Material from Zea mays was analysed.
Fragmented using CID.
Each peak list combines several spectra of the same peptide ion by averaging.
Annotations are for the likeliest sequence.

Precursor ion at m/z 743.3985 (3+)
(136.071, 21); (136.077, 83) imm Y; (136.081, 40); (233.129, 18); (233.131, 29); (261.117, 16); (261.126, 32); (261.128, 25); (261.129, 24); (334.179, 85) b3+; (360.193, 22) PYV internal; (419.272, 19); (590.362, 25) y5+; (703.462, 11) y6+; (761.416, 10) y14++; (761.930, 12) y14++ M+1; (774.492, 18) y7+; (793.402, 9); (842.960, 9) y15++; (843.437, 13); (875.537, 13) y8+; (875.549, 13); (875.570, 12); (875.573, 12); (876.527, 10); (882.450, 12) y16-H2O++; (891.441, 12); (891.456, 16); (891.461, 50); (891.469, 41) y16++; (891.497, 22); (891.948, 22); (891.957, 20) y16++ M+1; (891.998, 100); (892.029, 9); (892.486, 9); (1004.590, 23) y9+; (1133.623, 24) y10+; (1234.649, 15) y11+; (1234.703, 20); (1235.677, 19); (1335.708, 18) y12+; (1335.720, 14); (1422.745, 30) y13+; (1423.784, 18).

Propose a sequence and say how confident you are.
* LGYLPYVSTTEETAISSLKR: near certain, 99%

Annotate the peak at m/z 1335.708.
The ion at m/z 1335.708 is y12+, corresponding to the last 12 residues (TTEETAISSLKR), charge 1+.

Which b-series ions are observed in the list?
b3.